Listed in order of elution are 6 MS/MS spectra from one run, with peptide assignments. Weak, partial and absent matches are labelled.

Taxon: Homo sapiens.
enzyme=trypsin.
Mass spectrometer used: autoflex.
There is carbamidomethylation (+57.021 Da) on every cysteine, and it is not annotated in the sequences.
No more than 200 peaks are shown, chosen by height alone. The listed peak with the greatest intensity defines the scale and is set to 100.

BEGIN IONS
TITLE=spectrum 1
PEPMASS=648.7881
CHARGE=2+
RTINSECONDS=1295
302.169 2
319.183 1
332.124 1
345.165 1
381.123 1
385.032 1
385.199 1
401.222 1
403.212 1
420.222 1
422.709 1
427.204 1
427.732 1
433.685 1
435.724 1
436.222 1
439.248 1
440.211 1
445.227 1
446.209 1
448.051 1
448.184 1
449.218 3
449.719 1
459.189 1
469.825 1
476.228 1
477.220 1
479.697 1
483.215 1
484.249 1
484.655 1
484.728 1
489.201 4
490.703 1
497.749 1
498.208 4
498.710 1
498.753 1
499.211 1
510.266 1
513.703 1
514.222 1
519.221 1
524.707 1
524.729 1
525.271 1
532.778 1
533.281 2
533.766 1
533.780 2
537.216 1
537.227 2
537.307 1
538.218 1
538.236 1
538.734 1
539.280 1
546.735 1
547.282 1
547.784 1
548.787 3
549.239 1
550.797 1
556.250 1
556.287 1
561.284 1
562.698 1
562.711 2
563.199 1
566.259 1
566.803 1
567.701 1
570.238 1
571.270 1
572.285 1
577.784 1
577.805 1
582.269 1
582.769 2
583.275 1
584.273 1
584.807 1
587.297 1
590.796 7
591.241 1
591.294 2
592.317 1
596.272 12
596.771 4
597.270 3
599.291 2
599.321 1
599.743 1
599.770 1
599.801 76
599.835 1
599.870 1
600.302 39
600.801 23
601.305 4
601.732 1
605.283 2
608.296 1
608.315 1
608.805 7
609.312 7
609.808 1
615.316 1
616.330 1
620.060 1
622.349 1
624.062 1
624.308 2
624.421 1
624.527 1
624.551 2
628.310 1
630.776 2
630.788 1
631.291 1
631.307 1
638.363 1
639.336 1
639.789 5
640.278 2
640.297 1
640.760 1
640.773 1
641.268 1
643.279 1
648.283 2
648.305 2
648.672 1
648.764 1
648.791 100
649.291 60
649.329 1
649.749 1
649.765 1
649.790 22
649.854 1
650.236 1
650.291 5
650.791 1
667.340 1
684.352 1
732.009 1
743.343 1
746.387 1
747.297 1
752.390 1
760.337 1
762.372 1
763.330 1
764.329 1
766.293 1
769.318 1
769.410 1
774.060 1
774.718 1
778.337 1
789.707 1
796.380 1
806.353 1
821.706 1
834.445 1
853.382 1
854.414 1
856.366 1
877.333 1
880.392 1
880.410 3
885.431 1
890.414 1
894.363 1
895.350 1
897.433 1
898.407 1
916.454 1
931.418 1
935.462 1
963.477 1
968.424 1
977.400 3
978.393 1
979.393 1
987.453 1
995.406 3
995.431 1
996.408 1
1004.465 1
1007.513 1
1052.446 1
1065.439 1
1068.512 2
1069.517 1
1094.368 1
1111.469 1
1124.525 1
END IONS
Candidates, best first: {"RGS[Phospho]RPEMTPVS": "98%"}
Bond coverage: 7 of 10
Observed mass: 1295.562 Da
Order taken from the database: R1-S3, P5-E6
Fragment ions: 648.791 [precursor^2], 599.801 [precursor-H3PO4^2], 649.291 [precursor^2+i], 600.302 [precursor-H3PO4^2+i], 600.801 [precursor-H3PO4^2+2i], 596.272 [b10^2], 639.789 [precursor-H2O^2], 498.208 [b8^2], 601.305 [precursor-H3PO4^2+3i], 489.201 [b8-H2O^2], 596.771 [b10^2+i], 597.270 [b10^2+2i], 449.218 [b8-H3PO4^2], 977.400 [b8-H2O], 995.406 [b8], 302.169 [y3], 537.227 [b4], 640.278 [precursor-NH3^2], 497.749 [b9-H3PO4^2], 894.363 [b7], 403.212 [y4], 381.123 [b3], 916.454 [y8], 498.710 [b8^2+i], 877.333 [b7-NH3], 459.189 [int PEMT], 449.719 [b8-H3PO4^2+i], 547.282 [b10-H3PO4^2], 546.735 [b9^2], 996.408 [b8+i], 439.248 [b4-H3PO4], 499.211 [b8^2+2i], 897.433 [b8-H3PO4], 796.380 [b7-H3PO4], 547.784 [b10-H3PO4^2+i], 519.221 [b4-H2O], 1065.439 [y9-H2O], 763.330 [b6]

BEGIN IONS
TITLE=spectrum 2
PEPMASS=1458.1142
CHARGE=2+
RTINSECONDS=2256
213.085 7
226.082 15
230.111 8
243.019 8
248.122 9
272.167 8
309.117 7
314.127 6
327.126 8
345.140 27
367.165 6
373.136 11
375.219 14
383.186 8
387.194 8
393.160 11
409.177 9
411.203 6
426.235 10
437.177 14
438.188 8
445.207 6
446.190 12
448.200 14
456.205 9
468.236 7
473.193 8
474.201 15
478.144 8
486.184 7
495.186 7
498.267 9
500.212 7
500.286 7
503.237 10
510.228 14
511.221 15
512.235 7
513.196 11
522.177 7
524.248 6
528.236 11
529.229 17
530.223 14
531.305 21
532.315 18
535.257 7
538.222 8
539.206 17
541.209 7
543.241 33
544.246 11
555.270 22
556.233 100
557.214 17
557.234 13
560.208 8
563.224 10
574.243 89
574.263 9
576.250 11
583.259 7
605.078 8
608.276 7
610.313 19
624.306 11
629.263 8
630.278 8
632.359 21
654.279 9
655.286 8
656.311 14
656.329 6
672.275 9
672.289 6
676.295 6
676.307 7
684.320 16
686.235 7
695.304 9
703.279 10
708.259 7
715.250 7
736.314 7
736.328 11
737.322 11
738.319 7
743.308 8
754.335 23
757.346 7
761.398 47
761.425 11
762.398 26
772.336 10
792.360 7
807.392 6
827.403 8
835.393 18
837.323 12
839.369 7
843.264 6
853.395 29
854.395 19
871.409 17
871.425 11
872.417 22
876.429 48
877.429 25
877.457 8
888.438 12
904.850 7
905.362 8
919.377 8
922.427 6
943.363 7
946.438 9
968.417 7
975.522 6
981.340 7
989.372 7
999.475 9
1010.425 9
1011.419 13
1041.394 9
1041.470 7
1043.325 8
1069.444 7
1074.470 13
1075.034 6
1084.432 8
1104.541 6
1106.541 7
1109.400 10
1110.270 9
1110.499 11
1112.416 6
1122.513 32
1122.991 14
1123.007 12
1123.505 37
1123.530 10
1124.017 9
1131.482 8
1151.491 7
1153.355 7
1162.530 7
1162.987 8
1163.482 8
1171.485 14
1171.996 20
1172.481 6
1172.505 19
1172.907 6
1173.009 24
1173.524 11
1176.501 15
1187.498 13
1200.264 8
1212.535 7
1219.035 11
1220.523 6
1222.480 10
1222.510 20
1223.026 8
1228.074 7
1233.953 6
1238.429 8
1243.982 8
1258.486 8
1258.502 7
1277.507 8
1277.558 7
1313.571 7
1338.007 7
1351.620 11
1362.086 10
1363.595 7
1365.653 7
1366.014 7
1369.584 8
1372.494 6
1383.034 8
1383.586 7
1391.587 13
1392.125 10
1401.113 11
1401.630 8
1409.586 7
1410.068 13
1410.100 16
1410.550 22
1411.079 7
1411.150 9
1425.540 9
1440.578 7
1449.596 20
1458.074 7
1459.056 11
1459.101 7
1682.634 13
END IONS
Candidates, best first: {"ENTQTPTVQEES[Phospho]EEEEVDETGVEVK": "99%"}
Bond coverage: 13 of 24
Observed mass: 2914.214 Da
Order taken from the database: E1-T3, P6-T7, E10-E14, E16-V17, G21-V22, E23-K25
Fragment ions: 556.233 [b5-H2O], 574.243 [b5], 876.429 [y8], 761.398 [y7], 1122.513 [y20-H3PO4^2], 853.395 [b8-H2O], 345.140 [b3], 762.398 [y7+i], 877.429 [y8+i], 1173.009 [y20^2+3i], 754.335 [b7-H2O], 555.270 [int PTVQE], 632.359 [y6], 531.305 [y5], 1171.996 [y20^2+i], 1449.596 [precursor-NH3^2], 1172.505 [y20^2+2i], 854.395 [b8-H2O+i], 557.214 [b5-NH3], 871.409 [b8], 684.320 [int PTVQEE], 226.082 [b2-H2O], 1171.485 [y20^2], 375.219 [y3], 1682.634 [b14], 557.234 [b5-H2O+i], 1123.007 [y20-H3PO4^2+i], 737.322 [y13-H2O^2], 1110.499 [b10-H2O], 772.336 [b7], 426.235 [int PTVQ], 999.475 [b9], 654.279 [b6-NH3], 327.126 [b3-H2O], 1163.482 [y20-NH3^2+i], 473.193 [b4], 1277.507 [y22-NH3^2], 1162.987 [y20-NH3^2], 1104.541 [y10]

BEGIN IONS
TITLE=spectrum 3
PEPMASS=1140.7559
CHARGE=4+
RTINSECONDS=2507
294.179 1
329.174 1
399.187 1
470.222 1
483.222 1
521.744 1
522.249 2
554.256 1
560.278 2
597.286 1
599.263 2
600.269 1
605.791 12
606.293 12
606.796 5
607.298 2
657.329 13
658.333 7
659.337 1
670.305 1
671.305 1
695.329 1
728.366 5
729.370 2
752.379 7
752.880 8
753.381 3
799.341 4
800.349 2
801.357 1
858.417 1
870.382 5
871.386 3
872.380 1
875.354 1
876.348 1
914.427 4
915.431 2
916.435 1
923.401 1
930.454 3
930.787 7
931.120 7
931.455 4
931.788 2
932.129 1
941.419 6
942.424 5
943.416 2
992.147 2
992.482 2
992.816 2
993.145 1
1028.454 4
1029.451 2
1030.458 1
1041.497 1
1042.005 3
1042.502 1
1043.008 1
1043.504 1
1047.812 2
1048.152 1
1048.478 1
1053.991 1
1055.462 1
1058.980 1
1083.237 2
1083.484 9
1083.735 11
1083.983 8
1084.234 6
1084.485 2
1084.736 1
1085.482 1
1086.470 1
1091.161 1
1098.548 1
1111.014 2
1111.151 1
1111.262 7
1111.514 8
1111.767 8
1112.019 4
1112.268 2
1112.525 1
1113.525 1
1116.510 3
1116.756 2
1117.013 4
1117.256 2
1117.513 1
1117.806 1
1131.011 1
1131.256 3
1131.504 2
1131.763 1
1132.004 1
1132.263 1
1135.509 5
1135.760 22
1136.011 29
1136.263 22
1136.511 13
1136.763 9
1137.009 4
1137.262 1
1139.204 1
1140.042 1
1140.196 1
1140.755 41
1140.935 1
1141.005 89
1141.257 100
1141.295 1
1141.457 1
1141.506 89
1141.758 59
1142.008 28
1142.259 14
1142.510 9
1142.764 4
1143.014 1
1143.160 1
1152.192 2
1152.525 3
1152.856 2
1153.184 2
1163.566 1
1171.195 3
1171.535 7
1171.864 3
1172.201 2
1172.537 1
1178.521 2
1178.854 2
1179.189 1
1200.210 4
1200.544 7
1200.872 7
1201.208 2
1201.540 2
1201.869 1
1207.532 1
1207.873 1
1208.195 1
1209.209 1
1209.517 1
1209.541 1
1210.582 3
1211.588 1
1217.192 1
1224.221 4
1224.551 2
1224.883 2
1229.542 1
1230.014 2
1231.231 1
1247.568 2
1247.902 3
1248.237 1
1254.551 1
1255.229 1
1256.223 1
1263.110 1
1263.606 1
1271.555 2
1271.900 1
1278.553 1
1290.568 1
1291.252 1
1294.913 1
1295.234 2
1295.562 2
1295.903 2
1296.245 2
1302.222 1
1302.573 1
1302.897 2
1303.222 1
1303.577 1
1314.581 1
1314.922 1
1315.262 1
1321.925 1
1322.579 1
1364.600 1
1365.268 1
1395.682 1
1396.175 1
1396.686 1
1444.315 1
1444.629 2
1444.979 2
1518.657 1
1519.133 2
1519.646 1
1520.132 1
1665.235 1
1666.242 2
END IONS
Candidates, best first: {"GPGT[Phospho]ALEEDFRTLAS[Phospho]S[Phospho]LRPIVIDGSNVAMSHGNKETFSCR": "15%", "GPGTALEEDFRT[Phospho]LAS[Phospho]S[Phospho]LRPIVIDGSNVAMSHGNKETFSCR": "5%", "GPGT[Phospho]ALEEDFRT[Phospho]LAS[Phospho]SLRPIVIDGSNVAMSHGNKETFSCR": "5%", "GPGT[Phospho]ALEEDFRT[Phospho]LASS[Phospho]LRPIVIDGSNVAMSHGNKETFSCR": "5%", "other": "70%"}
Observed mass: 4558.994 Da
Fragment ions under the best match: 1141.257 [precursor^4+2i], 1141.506 [precursor^4+3i], 1141.005 [precursor^4+i], 1140.755 [precursor^4], 941.419 [y17^2], 799.341 [y6], 800.349 [y6+i], 1041.497 [y8], 1042.502 [y8+i], 1043.504 [y8+2i], 670.305 [y5], 1322.579 [y11], 1518.657 [b27^2], 1055.462 [y19^2], 1254.551 [b34^3], 801.357 [y6+2i]

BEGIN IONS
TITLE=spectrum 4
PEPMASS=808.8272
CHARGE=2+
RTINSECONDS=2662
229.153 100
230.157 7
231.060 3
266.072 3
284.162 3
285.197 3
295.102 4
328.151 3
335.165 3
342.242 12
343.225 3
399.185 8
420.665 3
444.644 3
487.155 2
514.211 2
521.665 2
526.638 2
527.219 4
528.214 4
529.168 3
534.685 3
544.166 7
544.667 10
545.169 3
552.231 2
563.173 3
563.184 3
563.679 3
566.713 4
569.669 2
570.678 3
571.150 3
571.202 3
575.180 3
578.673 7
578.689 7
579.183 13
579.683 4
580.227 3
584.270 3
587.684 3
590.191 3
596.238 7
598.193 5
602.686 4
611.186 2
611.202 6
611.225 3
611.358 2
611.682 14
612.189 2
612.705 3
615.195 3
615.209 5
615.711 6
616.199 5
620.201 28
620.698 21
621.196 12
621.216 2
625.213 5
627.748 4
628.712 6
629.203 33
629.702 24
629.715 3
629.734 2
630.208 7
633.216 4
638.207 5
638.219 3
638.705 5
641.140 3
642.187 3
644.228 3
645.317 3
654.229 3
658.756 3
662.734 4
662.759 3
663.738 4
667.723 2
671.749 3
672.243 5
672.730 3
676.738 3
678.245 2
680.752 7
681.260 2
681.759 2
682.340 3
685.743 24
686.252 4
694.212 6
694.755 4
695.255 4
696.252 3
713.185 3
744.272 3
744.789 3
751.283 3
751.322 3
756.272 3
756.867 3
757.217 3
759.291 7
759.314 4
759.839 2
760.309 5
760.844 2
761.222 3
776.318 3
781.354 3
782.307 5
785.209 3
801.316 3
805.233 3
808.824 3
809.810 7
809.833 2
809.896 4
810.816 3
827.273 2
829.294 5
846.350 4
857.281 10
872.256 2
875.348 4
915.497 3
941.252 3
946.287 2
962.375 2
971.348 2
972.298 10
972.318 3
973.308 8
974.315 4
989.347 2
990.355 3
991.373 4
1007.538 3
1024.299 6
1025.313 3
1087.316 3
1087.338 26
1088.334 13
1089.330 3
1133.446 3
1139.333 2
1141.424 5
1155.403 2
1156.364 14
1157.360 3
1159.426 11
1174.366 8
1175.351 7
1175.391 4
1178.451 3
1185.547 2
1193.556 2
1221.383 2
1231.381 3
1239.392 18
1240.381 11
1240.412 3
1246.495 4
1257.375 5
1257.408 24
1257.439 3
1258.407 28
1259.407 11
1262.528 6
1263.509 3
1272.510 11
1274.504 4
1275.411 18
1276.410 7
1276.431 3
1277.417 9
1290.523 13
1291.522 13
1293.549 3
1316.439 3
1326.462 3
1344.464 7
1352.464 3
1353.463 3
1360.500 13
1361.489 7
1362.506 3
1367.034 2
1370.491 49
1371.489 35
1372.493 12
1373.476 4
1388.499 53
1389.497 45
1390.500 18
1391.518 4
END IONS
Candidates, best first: {"SQSSHS[Phospho]YDDSTLPL": "70%", "SQS[Phospho]SHSYDDSTLPL": "10%", "S[Phospho]QSSHSYDDSTLPL": "5%", "SQSSHSY[Phospho]DDSTLPL": "5%"}
Observed mass: 1615.640 Da
Fragment ions under the best match: 229.153 [y2], 1388.499 [b12], 1370.491 [b12-H2O], 1389.497 [b12+i], 1371.489 [b12-H2O+i], 629.203 [b11-H2O^2], 1258.407 [b11-NH3], 1087.338 [b9], 685.743 [b12-H2O^2], 1257.408 [b11-H2O], 629.702 [b11-H2O^2+i], 1275.411 [b11], 1390.500 [b12+2i], 1156.364 [b10-H2O], 579.183 [b10-NH3^2], 1360.500 [a12], 1290.523 [b12-H3PO4], 1291.522 [b12-H3PO4+i], 1088.334 [b9+i], 342.242 [y3], 1372.493 [b12-H2O+2i], 1259.407 [b11-NH3+i], 857.281 [b7], 1277.417 [b11+2i], 1174.366 [b10], 578.689 [b10-H2O^2], 630.208 [b11-H2O^2+2i], 230.157 [y2+i], 544.166 [b9^2], 1276.410 [b11+i], 596.238 [b6-H3PO4], 694.212 [b6], 638.207 [b11^2], 638.705 [b11^2+i], 759.314 [b7-H3PO4], 695.255 [b12^2+i], 527.219 [b5], 579.683 [b10-NH3^2+i], 694.755 [b12^2], 1157.360 [b10-H2O+i], 808.824 [precursor^2], 972.318 [b8], 231.060 [int DD], 587.684 [b10^2], 1089.330 [b9+2i], 759.839 [precursor-H3PO4^2], 989.347 [b9-H3PO4]

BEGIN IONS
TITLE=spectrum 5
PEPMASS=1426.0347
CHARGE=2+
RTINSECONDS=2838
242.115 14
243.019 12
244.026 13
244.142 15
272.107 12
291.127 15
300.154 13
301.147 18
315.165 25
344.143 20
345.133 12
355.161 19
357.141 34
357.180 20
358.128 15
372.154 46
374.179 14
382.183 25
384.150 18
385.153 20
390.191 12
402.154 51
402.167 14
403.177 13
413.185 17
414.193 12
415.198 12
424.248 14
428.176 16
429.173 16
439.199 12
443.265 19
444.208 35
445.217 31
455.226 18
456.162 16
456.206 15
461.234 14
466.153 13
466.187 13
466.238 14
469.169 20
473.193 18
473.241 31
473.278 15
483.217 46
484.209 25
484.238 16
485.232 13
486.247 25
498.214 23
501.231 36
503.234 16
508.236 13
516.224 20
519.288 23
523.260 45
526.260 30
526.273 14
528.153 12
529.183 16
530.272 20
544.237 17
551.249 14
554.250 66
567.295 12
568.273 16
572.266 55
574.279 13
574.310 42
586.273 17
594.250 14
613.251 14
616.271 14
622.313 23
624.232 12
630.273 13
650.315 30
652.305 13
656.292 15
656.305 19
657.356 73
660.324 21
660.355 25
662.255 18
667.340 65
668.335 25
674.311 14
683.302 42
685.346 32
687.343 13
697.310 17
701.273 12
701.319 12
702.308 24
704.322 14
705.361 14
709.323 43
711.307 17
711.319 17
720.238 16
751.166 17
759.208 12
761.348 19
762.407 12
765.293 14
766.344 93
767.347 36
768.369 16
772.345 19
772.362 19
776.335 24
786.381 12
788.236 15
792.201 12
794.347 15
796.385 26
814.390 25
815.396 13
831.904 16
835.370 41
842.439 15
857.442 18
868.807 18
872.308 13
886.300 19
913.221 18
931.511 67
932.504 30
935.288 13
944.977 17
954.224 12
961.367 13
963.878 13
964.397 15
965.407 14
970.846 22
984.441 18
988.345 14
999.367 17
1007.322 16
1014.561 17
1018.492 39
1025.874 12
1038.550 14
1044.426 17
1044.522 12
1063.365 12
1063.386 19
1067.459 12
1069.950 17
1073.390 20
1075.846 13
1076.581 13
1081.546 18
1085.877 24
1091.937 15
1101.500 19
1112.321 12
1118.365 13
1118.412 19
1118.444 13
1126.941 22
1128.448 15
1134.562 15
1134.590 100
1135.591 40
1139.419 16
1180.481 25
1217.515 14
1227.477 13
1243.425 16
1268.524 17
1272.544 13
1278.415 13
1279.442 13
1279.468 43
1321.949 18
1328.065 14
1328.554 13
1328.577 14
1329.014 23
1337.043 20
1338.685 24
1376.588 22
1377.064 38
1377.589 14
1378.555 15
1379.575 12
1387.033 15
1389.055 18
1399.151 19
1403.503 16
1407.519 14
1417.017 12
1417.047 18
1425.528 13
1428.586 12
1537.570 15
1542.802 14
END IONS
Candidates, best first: {"GQDTVAIEGFT[Phospho]DEEDTES[Phospho]GGEGQYR picked at isotope +1": "60%", "GQDTVAIEGFTDEEDT[Phospho]ES[Phospho]GGEGQYR picked at isotope +1": "20%", "GQDTVAIEGFT[Phospho]DEEDT[Phospho]ESGGEGQYR picked at isotope +1": "5%"}
Observed mass: 2850.055 Da (M+1 peak)
Fragment ions under the best match: 766.344 [y7], 657.356 [a7], 554.250 [b6-H2O], 667.340 [b7-H2O], 572.266 [b6], 483.217 [b5-H2O], 523.260 [y4], 709.323 [y6], 835.370 [y8-H3PO4], 767.347 [y7+i], 501.231 [b5], 444.208 [int QDTV], 685.346 [b7], 796.385 [b8-H2O], 814.390 [b8], 1180.481 [y11-H3PO4], 384.150 [b4-H2O], 466.238 [y3], 300.154 [int IEG], 652.305 [y5], 815.396 [b8+i], 1425.528 [precursor^2], 1417.017 [precursor-NH3^2]

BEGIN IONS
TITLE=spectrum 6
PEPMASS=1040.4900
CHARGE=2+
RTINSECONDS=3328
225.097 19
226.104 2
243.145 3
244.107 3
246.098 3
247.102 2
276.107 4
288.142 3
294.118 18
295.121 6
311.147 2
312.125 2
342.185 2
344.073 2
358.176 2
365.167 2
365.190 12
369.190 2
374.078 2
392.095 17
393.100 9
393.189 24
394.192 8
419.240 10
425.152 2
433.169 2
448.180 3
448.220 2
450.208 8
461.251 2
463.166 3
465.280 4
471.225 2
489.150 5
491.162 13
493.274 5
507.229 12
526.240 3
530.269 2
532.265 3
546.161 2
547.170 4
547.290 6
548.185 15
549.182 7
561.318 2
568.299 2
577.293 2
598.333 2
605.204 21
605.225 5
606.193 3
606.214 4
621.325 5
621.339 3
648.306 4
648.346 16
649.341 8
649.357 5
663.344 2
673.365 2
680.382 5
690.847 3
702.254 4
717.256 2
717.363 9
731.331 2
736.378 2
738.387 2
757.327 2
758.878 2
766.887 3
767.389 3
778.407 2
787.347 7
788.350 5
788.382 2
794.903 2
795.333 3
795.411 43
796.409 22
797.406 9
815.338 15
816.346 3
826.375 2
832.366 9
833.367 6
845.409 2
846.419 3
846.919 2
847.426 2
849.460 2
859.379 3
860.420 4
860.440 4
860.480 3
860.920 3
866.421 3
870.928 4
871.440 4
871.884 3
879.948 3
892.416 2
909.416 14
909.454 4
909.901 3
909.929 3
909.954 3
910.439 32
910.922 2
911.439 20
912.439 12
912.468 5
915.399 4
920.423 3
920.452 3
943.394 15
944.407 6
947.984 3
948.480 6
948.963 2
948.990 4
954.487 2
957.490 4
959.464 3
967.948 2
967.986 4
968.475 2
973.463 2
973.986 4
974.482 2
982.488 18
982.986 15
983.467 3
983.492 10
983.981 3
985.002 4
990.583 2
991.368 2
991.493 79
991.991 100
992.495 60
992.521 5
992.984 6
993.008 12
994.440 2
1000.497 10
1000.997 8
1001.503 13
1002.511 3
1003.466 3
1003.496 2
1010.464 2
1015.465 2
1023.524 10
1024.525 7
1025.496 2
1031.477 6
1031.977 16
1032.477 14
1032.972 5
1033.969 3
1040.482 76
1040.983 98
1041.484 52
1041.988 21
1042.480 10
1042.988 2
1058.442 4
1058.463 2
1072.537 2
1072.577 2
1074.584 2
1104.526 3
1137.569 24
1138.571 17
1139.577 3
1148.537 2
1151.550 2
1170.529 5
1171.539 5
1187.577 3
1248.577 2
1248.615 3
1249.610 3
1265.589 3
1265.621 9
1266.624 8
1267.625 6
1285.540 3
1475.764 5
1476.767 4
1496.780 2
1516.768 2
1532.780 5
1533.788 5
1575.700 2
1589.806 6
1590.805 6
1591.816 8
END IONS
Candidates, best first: {"SHS[Phospho]VGGPLQNIDFTQRPF": "99%"}
Bond coverage: 15 of 17
Observed mass: 2078.965 Da
Order taken from the database: S1-H2, P17-F18
Fragment ions: 991.991 [precursor-H3PO4^2+i], 1040.983 [precursor^2+i], 991.493 [precursor-H3PO4^2], 1040.482 [precursor^2], 992.495 [precursor-H3PO4^2+2i], 1041.484 [precursor^2+2i], 795.411 [y6], 910.439 [y7], 1137.569 [y9], 393.189 [b4-H3PO4], 796.409 [y6+i], 605.204 [b6], 1041.988 [precursor^2+3i], 911.439 [y7+i], 225.097 [b2], 294.118 [b3-H3PO4], 1138.571 [y9+i], 392.095 [b3], 648.346 [y5], 1031.977 [precursor-NH3^2], 548.185 [b5], 943.394 [b9], 815.338 [b8], 1032.477 [precursor-NH3^2+i], 909.416 [b16^2], 491.162 [b4], 507.229 [b6-H3PO4], 912.439 [y7+2i], 419.240 [y3], 1023.524 [y8], 1265.621 [y10], 797.406 [y6+2i], 717.363 [b8-H3PO4], 393.100 [b3+i], 450.208 [b5-H3PO4], 1591.816 [y14+2i], 394.192 [b4-H3PO4+i], 1266.624 [y10+i], 1024.525 [y8+i], 787.347 [a8], 547.290 [y4], 1589.806 [y14], 1590.805 [y14+i], 1031.477 [precursor-H2O^2], 1267.625 [y10+2i], 948.480 [y17-H3PO4^2+i], 295.121 [b3-H3PO4+i], 1032.972 [precursor-NH3^2+2i], 1475.764 [y12], 1170.529 [b11], 788.350 [a8+i], 1532.780 [y13], 1533.788 [y13+i], 1171.539 [b11+i], 1476.767 [y12+i], 702.254 [b7], 860.440 [b16-H3PO4^2], 915.399 [a9], 948.990 [y17-H3PO4^2+2i], 463.166 [a4], 816.346 [b8+i], 1285.540 [b12], 1187.577 [b12-H3PO4], 1139.577 [y9+2i], 947.984 [y17-H3PO4^2], 766.887 [y13^2], 767.389 [y13^2+i], 1248.615 [y10-NH3], 959.464 [b10-H3PO4], 1249.610 [y10-NH3+i], 374.078 [b3-H2O], 226.104 [b2+i], 845.409 [b9-H3PO4], 738.387 [y12^2], 892.416 [y7-H2O], 1072.537 [b11-H3PO4], 530.269 [y4-NH3]